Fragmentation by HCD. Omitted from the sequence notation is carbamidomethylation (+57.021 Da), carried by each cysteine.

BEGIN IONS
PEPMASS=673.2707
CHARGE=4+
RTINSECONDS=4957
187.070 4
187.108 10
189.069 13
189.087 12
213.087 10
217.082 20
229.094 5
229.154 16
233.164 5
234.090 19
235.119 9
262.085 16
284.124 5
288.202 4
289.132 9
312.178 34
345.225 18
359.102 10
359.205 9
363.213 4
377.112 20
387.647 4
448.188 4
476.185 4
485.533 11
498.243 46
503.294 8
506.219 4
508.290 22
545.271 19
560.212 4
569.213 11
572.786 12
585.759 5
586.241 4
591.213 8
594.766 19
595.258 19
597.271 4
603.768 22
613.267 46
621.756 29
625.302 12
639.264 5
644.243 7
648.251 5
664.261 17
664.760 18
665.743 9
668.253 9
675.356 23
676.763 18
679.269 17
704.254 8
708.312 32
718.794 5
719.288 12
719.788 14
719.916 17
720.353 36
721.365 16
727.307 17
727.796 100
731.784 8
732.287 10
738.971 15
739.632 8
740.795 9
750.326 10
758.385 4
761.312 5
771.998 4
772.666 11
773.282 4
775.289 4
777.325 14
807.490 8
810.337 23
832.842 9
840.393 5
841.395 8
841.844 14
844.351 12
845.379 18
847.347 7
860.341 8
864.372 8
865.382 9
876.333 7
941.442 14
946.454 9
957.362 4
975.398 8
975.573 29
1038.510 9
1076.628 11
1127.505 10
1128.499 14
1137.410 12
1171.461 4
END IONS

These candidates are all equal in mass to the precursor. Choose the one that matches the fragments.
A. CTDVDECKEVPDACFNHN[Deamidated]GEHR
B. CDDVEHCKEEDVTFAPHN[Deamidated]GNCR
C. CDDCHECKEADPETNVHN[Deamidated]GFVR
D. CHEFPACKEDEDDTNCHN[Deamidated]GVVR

The answer is CTDVDECKEVPDACFNHN[Deamidated]GEHR, option A. Ion types: b and y; matched: 23 for A, 1 for B, 0 for C and 1 for D.

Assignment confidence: almost certain
Explained peaks: 312.178: y2, 498.243: y4, 613.267: y5, 750.326: y6, 864.372: y7, 506.219: y8^2, 1171.461: y9, 586.241: y9^2, 621.756: y10^2, 679.269: y11^2, 727.796: y12^2, 485.533: y12^3, 777.325: y13^2, 841.844: y14^2, 738.971: y18^3, 771.998: y19^3, 810.337: y20^3, 262.085: b2, 377.112: b3, 476.185: b4, 591.213: b5, 1137.410: b9, 569.213: b9^2, 595.258: y5-H2O, 847.347: y7-NH3, 718.794: y12-H2O^2, 719.288: y12-NH3^2, 832.842: y14-H2O^2, 359.102: b3-H2O, 560.212: b9-H2O^2, 234.090: a2, 448.188: a4, 187.070: int. DA, 189.087: int. TD-CO, 213.087: int. PD, 217.082: int. TD, 284.124: int. PDA, 289.132: int. CK, 719.788: y12-NH3^2 M+1, 865.382: y7 M+1